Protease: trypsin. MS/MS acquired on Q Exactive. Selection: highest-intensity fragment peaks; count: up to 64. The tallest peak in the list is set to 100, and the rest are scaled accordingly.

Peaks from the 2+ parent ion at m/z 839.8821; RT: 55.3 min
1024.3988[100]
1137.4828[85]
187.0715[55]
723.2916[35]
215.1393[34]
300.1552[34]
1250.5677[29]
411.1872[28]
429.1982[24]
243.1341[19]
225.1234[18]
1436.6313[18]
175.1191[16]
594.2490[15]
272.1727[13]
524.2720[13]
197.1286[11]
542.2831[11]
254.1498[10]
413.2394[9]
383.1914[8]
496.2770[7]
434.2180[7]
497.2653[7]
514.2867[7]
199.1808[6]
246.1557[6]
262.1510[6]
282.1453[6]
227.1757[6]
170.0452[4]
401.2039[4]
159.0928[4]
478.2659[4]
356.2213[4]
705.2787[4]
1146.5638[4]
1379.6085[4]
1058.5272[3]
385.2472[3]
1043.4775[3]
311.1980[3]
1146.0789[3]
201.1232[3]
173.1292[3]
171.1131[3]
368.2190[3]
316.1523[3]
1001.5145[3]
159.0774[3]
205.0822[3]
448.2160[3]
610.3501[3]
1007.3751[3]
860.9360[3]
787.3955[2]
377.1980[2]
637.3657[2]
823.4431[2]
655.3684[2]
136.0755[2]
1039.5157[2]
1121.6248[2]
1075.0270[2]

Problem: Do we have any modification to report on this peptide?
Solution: Yes. What should be reported: carbamidomethylation on C10.

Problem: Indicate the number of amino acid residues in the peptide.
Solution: A total of 14 residues.

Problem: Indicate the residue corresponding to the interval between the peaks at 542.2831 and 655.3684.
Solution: The spacing comes out at 113.0853. That corresponds to leucine or isoleucine (L/I), residue mass 113.0841.

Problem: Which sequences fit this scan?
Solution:
- ELGEILWDEC(cam)GMAR: firm

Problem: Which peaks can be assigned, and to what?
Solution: 175.1191 -> y1, 246.1557 -> y2, 377.1980 -> y3, 434.2180 -> y4, 594.2490 -> y5, 723.2916 -> y6, 1024.3988 -> y8, 1137.4828 -> y9, 1250.5677 -> y10, 1379.6085 -> y11, 1436.6313 -> y12, 243.1341 -> b2, 300.1552 -> b3, 429.1982 -> b4, 542.2831 -> b5, 655.3684 -> b6, 705.2787 -> y6-H2O, 1007.3751 -> y8-NH3, 225.1234 -> b2-H2O, 282.1453 -> b3-H2O, 411.1872 -> b4-H2O, 524.2720 -> b5-H2O, 823.4431 -> b7-H2O, 215.1393 -> a2, 401.2039 -> a4, 514.2867 -> a5, 159.0774 -> internal-GE-CO, 171.1131 -> internal-LG, 187.0715 -> internal-GE, 199.1808 -> internal-IL-CO, 227.1757 -> internal-IL, 356.2213 -> internal-EIL, 413.2394 -> internal-LGEI, 159.0928 -> imm(W)

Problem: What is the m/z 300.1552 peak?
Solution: The ion b3 gives the peak at m/z 300.1552; it corresponds to the first 3 residues (ELG), charge 1+.

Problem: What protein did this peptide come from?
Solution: succinate dehydrogenase (sdhA, Q0RE27), residues 512 to 525.

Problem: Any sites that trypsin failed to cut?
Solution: No missed sites.